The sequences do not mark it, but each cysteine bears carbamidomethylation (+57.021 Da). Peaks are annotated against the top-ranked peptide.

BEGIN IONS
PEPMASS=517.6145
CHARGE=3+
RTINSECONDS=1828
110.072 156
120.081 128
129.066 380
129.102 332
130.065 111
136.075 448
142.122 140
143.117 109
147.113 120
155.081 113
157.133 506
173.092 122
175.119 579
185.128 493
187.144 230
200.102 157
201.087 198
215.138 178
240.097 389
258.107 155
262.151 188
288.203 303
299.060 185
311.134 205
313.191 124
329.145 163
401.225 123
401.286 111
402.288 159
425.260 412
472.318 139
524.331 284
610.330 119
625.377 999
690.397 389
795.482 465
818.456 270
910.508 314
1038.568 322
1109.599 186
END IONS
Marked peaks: 175.119: y1+ +R; 288.203: y2+ +L; 425.260: y3+ +H; 524.331: y4+ +V; 625.377: y5+ +T; 313.191: y5++; 795.482: y7+ +GI; 910.508: y8+ +D; 1038.568: y10+ +GA; 1109.599: y11+ +A; 185.128: b2+ +IA; 610.330: y12-H2O++; 157.133: a2+; 129.066: internal-AG; 173.092: internal-AE-CO; 187.144: internal-IT-CO; 200.102: internal-QA; 201.087: internal-AE; 215.138: internal-IT; 240.097: internal-EQ-H2O; 258.107: internal-EQ; 311.134: internal-AEQ-H2O; 329.145: internal-AEQ; 110.072: imm. H
Top hit: IAEQAGADGITVHLR (near certain)
Modifications: none; Calculated mass: 1549.8213 Da; Neutral mass: 1549.822 Da

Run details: The proteins had been digested by trypsin. Spectra were acquired by HCD fragmentation; the instrument was Q Exactive.